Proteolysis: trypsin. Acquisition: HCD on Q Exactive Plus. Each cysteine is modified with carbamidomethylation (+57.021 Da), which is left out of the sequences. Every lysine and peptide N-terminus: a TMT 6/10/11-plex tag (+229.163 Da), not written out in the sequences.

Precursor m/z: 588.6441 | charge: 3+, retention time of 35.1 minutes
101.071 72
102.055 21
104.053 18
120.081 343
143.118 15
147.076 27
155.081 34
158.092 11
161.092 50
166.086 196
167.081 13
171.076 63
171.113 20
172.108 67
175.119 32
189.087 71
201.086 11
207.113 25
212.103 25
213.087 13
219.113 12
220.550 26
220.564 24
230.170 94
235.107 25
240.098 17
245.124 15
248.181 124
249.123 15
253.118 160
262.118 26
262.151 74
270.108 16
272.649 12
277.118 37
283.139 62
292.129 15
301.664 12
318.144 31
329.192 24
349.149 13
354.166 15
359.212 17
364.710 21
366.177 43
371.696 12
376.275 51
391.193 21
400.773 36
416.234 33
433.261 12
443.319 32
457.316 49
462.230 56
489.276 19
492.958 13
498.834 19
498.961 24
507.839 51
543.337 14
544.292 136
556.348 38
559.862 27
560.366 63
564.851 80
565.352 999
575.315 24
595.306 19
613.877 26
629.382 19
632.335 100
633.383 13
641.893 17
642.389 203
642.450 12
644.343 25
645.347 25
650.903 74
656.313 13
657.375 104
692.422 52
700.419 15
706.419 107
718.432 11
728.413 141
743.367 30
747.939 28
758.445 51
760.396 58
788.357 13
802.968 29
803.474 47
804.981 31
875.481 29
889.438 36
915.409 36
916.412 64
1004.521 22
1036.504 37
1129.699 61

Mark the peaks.
175.119 y1+, 262.151 y2+, 391.193 y3+, 462.230 y4+, 575.315 y5+, 632.335 y6+, 760.396 y7+, 889.438 y8+, 1036.504 y9+, 416.234 b2+, 544.292 b3+, 657.375 b4+, 728.413 b5+, 875.481 b6+, 1004.521 b7+, 158.092 y1-NH3+, 245.124 y2-NH3+, 743.367 y7-NH3+, 371.696 y7-H2O++, 629.382 a4+, 700.419 a5+, 101.071 imm(Q), 102.055 imm(E), 120.081 imm(F), 230.170 intact tag

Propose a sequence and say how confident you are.
ADQLAFEQGLAESR
Certainty: 99%

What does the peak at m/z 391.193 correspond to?
m/z: 391.193 | Ion: y3+ | Description: the last 3 residues (ESR), charge 1+

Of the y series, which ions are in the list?
y1, y2, y3, y4, y5, y6, y7, y8 and y9.

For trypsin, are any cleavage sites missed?
Missed cleavages: none.

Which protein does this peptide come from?
TlyA family RNA methyltransferase (E8L03_13885, A0ABX6NIH5), residues 7 to 20; the same sequence is also encoded elsewhere (other genes: 1).